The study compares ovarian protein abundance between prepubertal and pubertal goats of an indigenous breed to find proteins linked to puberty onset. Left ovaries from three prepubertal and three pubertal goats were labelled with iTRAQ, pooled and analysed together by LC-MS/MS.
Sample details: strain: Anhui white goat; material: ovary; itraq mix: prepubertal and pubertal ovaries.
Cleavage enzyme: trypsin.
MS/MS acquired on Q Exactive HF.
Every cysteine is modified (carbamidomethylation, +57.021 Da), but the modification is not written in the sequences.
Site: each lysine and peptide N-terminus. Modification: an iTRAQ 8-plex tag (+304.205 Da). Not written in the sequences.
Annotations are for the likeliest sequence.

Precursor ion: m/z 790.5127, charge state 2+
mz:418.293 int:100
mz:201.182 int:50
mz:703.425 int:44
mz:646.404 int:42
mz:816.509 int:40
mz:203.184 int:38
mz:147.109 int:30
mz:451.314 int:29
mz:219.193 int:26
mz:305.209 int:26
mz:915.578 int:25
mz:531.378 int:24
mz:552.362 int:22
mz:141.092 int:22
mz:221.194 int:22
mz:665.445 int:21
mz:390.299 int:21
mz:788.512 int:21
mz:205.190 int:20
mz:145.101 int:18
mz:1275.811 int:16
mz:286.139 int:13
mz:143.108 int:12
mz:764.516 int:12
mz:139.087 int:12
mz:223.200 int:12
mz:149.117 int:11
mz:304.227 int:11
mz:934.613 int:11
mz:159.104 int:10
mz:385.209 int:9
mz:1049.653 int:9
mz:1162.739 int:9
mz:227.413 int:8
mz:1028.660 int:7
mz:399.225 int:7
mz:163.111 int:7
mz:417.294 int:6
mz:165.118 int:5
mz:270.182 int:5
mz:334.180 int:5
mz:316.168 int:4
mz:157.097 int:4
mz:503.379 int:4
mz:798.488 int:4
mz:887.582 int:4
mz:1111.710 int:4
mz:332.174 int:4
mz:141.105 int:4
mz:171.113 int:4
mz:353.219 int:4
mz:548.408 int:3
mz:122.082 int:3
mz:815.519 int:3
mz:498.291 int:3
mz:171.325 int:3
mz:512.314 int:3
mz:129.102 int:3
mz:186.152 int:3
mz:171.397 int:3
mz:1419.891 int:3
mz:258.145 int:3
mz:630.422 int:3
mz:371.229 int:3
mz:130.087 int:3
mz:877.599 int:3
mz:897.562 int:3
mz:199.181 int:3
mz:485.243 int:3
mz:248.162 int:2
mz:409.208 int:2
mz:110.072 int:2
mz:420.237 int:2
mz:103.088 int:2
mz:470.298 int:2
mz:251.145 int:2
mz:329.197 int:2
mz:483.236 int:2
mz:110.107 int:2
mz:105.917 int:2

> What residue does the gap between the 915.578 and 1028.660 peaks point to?
The gap comes to 113.082. The residue that fits is leucine or isoleucine (L/I), residue mass 113.084.

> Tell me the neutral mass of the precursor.
Subtract 1.00728 from the m/z and multiply the result by 2: 1579.011 Da.

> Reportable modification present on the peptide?
No, none to report.

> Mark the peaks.
y1 451.314 | y2 552.362 | y3 665.445 | y4 764.516 | y5 877.599 | y6 934.613 | y7 1049.653 | y8 1162.739 | b1 418.293 | b2 531.378 | b3 646.404 | b4 703.425 | b5 816.509 | b6 915.578 | b7 1028.660 | b6-H2O 897.562 | a1 390.299 | a2 503.379 | a5 788.512 | a6 887.582 | int GI 171.113 | int GIV 270.182 | int IDG 286.139 | int DGIV 385.209 | int IDGI 399.225 | whole tag 305.209

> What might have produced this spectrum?
LIDGIVLTK
Posterior probability: 0.99
Also possible: none found

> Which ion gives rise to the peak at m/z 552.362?
The peak at m/z 552.362 belongs to y2, i.e. the last 2 residues (TK), charge 1+.

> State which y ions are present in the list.
y1, y2, y3, y4, y5, y6, y7 and y8.

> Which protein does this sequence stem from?
Signal recognition particle receptor subunit alpha (SRPRA, A0A452EC92), residues 582 to 590; number of other genes with the same peptide: 2.

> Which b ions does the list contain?
b1, b2, b3, b4, b5, b6 and b7.